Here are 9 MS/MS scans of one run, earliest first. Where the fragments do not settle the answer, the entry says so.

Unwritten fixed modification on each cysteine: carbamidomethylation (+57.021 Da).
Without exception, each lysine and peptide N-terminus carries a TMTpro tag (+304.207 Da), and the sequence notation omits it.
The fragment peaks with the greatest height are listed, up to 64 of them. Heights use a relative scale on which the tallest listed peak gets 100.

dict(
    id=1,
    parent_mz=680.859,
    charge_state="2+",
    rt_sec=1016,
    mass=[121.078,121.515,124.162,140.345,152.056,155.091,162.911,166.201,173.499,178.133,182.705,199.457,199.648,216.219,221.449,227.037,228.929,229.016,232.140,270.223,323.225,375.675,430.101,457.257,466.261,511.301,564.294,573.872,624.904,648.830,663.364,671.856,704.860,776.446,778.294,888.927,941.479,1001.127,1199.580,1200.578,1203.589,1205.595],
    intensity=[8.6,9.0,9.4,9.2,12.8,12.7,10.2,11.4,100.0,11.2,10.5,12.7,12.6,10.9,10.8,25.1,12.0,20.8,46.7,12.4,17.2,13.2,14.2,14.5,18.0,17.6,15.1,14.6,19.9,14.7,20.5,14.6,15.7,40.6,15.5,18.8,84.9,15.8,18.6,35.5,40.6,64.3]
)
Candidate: DGSVLHSEGR
Confidence in the match: 75%
Runners-up: none in contention
Peaks accounted for: 232.140 y2, 457.257 b6²⁺, 564.294 b3, 663.364 b4, 671.856 prec-H2O²⁺, 776.446 b5, 941.479 y9

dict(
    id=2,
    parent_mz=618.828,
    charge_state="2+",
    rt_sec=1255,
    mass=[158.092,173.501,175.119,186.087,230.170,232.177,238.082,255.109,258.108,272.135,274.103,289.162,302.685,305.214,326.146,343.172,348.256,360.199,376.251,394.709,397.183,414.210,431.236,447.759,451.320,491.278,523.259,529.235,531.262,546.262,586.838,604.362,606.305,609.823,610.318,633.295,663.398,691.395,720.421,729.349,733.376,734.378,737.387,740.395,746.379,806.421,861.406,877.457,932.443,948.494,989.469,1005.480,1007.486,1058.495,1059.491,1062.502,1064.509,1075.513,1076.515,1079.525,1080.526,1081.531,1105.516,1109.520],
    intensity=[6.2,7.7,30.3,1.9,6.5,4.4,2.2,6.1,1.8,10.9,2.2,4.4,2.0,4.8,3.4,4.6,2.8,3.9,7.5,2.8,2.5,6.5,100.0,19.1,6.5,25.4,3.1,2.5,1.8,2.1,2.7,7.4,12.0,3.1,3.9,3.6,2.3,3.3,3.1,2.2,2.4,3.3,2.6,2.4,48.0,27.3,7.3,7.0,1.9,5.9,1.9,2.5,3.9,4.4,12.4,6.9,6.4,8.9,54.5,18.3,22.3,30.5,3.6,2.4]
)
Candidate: AETAEAANR
Confidence in the match: 70%
Runners-up: none in contention
Peaks accounted for: 158.092 y1-NH3, 175.119 y1, 272.135 y2-NH3, 289.162 y2, 305.214 intact tag, 343.172 y3-NH3, 348.256 a1, 360.199 y3, 376.251 b1, 414.210 y4-NH3, 431.236 y4, 609.823 prec-H2O²⁺, 610.318 prec-NH3²⁺, 806.421 b5, 861.406 y8, 877.457 b6, 948.494 b7

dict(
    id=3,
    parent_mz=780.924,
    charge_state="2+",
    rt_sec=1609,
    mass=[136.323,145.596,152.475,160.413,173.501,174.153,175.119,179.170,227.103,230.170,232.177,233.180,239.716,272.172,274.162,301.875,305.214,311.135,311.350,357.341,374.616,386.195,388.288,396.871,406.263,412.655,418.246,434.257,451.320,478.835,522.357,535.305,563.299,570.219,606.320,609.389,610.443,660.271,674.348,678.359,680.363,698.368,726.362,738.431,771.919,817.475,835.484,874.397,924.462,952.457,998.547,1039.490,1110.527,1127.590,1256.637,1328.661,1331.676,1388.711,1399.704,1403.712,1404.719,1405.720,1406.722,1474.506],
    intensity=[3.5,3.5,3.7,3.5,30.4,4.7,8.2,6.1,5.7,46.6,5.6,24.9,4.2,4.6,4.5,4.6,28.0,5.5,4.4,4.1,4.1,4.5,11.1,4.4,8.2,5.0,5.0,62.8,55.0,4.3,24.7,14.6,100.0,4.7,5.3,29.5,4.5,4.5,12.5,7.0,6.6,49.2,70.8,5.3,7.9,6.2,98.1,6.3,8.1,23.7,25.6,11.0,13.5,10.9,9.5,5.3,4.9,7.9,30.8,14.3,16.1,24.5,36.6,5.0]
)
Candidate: EELM[Oxidation]EASK
Confidence in the match: 45%
Runners-up: EELM[Oxidation]ESAK (confidence 10%)
The order of two neighbouring residues is in doubt.
Peaks accounted for (best match): 305.214 intact tag, 406.263 a1, 434.257 b1, 451.320 y1, 535.305 a2, 563.299 b2, 609.389 y3, 738.431 y4, 771.919 prec-H2O²⁺, 924.462 a5, 952.457 b5, 998.547 y6, 1110.527 b7, 1127.590 y7

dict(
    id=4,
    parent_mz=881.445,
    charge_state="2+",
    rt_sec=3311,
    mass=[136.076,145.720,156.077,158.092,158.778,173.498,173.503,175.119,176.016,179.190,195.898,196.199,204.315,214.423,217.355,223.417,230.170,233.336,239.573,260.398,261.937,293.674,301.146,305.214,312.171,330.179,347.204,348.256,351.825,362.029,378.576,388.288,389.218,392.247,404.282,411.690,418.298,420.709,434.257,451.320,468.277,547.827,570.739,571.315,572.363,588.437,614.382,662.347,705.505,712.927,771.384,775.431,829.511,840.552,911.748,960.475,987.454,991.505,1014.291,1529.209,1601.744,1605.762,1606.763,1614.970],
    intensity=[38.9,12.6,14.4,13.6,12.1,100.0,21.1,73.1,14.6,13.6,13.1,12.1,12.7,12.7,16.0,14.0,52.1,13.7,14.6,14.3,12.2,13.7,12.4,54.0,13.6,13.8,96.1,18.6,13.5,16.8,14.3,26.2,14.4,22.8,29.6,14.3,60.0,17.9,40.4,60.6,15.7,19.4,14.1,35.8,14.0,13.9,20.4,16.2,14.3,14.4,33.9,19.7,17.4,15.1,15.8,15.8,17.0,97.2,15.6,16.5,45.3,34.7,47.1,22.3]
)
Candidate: STYDSEILSDATR
Confidence in the match: 80%
Runners-up: none in contention
Peaks accounted for: 136.076 Y immonium, 158.092 y1-NH3, 175.119 y1, 305.214 intact tag, 330.179 y3-NH3, 347.204 y3, 392.247 b1, 662.347 y6, 771.384 b4, 775.431 y7, 987.454 b6, 991.505 y9

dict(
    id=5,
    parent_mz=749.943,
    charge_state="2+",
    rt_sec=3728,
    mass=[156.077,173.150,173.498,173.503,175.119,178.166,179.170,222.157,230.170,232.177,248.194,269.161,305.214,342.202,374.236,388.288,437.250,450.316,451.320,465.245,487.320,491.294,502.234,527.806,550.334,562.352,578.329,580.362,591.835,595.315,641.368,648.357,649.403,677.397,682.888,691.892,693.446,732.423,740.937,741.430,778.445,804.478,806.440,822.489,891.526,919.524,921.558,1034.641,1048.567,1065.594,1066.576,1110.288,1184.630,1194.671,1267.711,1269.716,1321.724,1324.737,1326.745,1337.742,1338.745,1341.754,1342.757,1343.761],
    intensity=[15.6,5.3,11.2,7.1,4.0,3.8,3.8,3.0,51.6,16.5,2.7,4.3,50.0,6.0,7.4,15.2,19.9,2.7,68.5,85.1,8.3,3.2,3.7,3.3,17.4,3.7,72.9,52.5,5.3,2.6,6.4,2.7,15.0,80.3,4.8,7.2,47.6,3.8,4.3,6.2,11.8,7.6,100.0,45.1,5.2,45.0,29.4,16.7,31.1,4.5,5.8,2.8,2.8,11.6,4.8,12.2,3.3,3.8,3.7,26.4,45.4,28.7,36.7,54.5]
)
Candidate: CLVELEK
Confidence in the match: 55%
Runners-up: none in contention
Peaks accounted for: 305.214 intact tag, 342.202 LVE internal, 437.250 a1, 451.320 y1, 465.245 b1, 550.334 a2, 562.352 y2-H2O, 578.329 b2, 580.362 y2, 649.403 a3, 677.397 b3, 693.446 y3, 740.937 prec-H2O²⁺, 741.430 prec-NH3²⁺, 778.445 a4, 804.478 y4-H2O, 806.440 b4, 822.489 y4, 891.526 a5, 919.524 b5, 921.558 y5, 1034.641 y6, 1048.567 b6

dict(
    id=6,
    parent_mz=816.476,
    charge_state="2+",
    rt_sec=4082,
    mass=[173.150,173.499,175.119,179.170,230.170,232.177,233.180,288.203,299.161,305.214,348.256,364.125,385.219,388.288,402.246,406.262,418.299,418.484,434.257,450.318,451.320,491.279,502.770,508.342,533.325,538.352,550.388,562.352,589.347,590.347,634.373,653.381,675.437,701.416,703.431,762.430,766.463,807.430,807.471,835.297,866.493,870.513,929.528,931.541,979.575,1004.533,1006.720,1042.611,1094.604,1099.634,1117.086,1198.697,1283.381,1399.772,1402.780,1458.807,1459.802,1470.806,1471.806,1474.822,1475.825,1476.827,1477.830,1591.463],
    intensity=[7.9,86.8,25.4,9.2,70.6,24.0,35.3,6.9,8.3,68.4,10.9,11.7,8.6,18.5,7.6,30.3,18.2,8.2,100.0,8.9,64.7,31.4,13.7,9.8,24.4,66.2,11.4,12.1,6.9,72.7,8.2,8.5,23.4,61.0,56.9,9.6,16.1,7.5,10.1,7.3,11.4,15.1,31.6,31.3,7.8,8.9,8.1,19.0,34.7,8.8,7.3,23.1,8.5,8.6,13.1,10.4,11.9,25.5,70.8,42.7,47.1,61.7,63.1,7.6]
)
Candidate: EGVLLDYSK
Confidence in the match: 90%
Runners-up: none in contention
Matched intensity: 44%
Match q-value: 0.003
Order not shown by the fragments: L5-D6
Peaks accounted for: 305.214 intact tag, 406.262 a1, 434.257 b1, 451.320 y1, 491.279 b2, 538.352 y2, 562.352 a3, 590.347 b3, 675.437 a4, 701.416 y3, 703.431 b4, 807.471 prec-H2O²⁺, 929.528 y5, 931.541 b6, 1042.611 y6, 1094.604 b7, 1198.697 y8

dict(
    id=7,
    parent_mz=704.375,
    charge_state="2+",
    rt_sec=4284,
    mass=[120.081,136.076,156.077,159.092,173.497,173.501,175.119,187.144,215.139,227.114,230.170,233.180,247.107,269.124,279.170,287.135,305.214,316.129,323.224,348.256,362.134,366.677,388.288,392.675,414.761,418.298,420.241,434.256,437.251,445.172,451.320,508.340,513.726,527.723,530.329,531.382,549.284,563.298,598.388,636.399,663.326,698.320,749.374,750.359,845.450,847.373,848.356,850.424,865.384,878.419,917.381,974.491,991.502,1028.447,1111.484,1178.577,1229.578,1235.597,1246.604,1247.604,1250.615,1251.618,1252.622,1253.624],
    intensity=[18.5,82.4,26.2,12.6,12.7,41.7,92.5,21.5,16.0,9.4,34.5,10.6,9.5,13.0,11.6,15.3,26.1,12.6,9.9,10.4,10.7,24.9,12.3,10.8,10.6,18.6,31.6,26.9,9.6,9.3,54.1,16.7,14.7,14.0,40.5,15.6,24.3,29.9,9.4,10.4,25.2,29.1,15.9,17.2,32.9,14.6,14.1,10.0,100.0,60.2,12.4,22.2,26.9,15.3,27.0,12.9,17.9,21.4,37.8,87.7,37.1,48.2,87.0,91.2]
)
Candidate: EEWELLER
Confidence in the match: 80%
Runners-up: none in contention
Peaks accounted for: 159.092 W immonium, 175.119 y1, 287.135 y2-NH3, 305.214 intact tag, 434.256 b1, 445.172 EWE internal, 530.329 y4, 563.298 b2, 749.374 b3, 845.450 y6, 850.424 a4, 878.419 b4, 974.491 y7, 991.502 b5

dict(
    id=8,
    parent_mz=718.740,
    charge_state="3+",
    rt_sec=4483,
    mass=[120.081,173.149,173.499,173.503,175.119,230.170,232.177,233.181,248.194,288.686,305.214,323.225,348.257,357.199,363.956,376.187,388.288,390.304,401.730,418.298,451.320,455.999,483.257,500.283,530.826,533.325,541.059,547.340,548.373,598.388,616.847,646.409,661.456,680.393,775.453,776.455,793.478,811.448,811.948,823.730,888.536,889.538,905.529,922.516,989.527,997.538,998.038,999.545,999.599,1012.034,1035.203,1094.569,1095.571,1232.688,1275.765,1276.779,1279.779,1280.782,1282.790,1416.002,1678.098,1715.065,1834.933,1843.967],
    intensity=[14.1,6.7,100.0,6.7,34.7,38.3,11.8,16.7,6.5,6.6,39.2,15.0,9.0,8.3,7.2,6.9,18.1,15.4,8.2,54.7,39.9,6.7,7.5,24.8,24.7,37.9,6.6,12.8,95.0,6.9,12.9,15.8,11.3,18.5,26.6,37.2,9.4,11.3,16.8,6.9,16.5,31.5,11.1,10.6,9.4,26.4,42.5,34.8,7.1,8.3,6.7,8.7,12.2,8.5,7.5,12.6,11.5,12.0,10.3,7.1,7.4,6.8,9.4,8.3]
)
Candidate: LDFLEGDQKPVER
Confidence in the match: 90%
Runners-up: none in contention
Matched intensity: 30%
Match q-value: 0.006
Order not shown by the fragments: G6-D7, Q8-K9, P10-E12
Peaks accounted for: 120.081 F immonium, 175.119 y1, 305.214 intact tag, 376.187 DFL internal, 390.304 a1, 418.298 b1, 483.257 y4-NH3, 500.283 y4, 530.826 y6²⁺, 533.325 b2, 616.847 y8²⁺, 680.393 b3, 793.478 b4, 811.448 y11²⁺, 811.948 y11²⁺ 13C, 922.516 b5, 1094.569 b7, 1232.688 y8

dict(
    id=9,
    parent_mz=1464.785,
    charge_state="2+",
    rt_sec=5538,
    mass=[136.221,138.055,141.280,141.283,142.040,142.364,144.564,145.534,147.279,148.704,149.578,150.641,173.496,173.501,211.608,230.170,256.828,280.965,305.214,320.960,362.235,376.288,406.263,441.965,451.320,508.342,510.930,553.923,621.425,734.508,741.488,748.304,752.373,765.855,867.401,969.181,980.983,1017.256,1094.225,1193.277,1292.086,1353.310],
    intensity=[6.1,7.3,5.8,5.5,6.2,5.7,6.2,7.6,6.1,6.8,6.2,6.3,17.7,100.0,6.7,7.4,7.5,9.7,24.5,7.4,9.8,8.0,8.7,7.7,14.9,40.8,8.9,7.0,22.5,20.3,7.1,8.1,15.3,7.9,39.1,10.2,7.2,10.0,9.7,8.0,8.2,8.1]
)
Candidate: TSGSDDPGLSSSTDSAQALILLGK
Confidence in the match: 90%
Runners-up: none in contention
Matched intensity: 34%
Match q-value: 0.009
Order not shown by the fragments: S2-D5, P7-I20
Peaks accounted for: 305.214 intact tag, 406.263 b1, 451.320 y1, 508.342 y2, 621.425 y3, 734.508 y4, 752.373 b5, 867.401 b6

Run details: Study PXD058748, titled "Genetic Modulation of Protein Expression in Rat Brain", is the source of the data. Species of origin: Rattus norvegicus. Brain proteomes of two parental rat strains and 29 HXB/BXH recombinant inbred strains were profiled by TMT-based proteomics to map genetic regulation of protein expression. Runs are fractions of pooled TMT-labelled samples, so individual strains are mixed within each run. Conditions of this sample: material: whole brain. The proteins were cleaved with trypsin. Note that the data were acquired on Orbitrap Fusion with HCD fragmentation.